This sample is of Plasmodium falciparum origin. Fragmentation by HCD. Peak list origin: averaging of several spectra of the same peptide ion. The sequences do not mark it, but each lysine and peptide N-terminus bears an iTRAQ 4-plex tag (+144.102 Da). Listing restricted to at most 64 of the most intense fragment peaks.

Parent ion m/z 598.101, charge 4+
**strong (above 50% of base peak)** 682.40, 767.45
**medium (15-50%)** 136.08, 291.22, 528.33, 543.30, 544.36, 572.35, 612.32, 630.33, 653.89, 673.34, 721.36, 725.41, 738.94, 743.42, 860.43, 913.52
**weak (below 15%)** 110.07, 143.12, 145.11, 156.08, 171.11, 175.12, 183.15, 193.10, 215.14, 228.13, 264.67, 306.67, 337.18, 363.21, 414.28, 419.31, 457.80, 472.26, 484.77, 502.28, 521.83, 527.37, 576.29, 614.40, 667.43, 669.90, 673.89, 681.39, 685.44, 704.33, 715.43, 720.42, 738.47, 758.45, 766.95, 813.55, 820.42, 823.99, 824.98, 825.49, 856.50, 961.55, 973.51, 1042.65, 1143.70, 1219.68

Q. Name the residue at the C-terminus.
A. K, lysine.

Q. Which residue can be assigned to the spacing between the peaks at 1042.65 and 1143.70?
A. Gap of 101.05 observed, consistent with residue mass 101.05 for threonine (T).

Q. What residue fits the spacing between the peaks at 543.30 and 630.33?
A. Peak-to-peak difference 87.03; matches serine (S), residue mass 87.03.

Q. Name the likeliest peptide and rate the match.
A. VNNASLIGLGYTQTLRPGVK
Confidence in the match: 0.99
Other possibilities: none close

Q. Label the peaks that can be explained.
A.
* 136.08 = immonium Y
* 143.12 = int. IG-CO
* 145.11 = tag ion
* 171.11 = int. IG
* 215.14 = int. TL
* 228.13 = int. GLG
* 291.22 = y1
* 457.80 = y7^2
* 472.26 = b3
* 521.83 = y8^2
* 543.30 = b4
* 544.36 = y4
* 572.35 = y9^2
* 612.32 = b5-H2O
* 630.33 = b5
* 653.89 = y10^2
* 673.89 = y11-NH3^2
* 682.40 = y11^2
* 715.43 = a6
* 725.41 = b6-H2O
* 738.94 = y12^2
* 743.42 = b6
* 758.45 = y13-H2O^2
* 767.45 = y13^2
* 813.55 = y6
* 823.99 = y14^2
* 856.50 = b7
* 913.52 = b8
* 1042.65 = y8
* 1143.70 = y9

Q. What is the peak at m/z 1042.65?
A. Ion: y8. m/z: 1042.65. Corresponds to the last 8 residues (QTLRPGVK), charge 1+.

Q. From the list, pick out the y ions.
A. y1, y4, y6, y7, y8, y9, y10, y11, y12, y13 and y14.

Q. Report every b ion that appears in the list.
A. b3, b4, b5, b6, b7 and b8.